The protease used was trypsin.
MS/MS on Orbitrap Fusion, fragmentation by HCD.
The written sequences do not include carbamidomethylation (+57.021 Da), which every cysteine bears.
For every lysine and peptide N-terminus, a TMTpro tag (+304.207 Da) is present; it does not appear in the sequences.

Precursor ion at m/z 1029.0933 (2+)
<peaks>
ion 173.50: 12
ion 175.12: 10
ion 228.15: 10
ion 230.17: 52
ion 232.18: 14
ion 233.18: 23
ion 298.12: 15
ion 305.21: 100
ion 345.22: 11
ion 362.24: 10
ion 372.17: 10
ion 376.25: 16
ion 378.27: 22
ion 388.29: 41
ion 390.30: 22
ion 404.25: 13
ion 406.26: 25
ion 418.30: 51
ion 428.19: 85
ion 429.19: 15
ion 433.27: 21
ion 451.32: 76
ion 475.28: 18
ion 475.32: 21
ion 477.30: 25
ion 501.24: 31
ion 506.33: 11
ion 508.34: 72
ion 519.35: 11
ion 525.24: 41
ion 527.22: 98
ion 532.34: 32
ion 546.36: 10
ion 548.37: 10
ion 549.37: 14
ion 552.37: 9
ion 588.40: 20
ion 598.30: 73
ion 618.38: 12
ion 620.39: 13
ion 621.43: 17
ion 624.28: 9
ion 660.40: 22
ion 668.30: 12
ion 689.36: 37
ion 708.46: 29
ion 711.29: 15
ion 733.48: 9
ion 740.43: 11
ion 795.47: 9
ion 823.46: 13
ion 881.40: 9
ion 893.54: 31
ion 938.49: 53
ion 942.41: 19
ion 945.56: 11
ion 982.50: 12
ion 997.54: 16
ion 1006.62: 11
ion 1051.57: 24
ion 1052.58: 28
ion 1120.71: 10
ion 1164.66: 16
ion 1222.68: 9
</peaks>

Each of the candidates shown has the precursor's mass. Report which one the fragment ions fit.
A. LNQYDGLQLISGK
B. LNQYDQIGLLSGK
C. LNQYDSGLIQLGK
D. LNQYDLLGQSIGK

Option D: LNQYDLLGQSIGK.

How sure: 99%
Fragment annotation: 305.21 = intact tag; 451.32 = y1; 508.34 = y2; 938.49 = b5; 418.30 = b1; 532.34 = b2; 893.54 = y6; 708.46 = y4; 1052.58 = b6+i; 1051.57 = b6; 660.40 = b3; 390.30 = a1; 621.43 = y3; 1164.66 = b7; 823.46 = b4; 1006.62 = y7; 795.47 = a4